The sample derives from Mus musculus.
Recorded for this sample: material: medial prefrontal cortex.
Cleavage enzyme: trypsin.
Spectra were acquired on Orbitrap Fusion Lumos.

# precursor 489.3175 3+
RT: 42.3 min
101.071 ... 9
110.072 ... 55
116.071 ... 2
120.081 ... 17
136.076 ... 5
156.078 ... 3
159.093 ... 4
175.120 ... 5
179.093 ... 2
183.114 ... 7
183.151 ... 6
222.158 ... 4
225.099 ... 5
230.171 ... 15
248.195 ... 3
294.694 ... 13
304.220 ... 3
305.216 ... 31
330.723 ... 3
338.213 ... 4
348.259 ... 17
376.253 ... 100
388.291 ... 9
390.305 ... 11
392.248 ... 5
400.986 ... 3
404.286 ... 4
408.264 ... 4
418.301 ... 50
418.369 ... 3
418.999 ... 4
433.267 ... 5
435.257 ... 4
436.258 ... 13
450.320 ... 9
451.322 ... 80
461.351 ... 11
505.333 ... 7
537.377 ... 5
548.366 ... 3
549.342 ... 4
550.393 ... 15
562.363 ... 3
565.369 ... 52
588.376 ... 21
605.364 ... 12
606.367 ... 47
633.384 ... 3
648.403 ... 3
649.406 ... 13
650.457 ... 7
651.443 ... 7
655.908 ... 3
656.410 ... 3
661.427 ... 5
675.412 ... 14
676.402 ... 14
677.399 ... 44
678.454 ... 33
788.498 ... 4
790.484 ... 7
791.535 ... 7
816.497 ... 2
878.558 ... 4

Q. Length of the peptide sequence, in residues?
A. 7 residues in total.

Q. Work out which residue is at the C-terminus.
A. Residue: lysine (K).

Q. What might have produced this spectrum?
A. [+304.2071]-LFLLSHK[+304.2071]
Estimated confidence: 90%

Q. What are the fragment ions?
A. 110.07 = H immonium | 120.08 = F immonium | 225.10 = internal SH | 294.69 = y2^2 | 305.22 = tag ion | 338.21 = y3^2 | 390.31 = a1 | 418.30 = b1 | 451.32 = y1 | 537.38 = a2 | 565.37 = b2 | 588.38 = y2 | 650.46 = a3 | 675.41 = y3 | 678.45 = b3 | 788.50 = y4 | 791.54 = b4

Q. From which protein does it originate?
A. CST complex subunit CTC1 (Ctc1, Q5SUQ9), residues 727 to 733.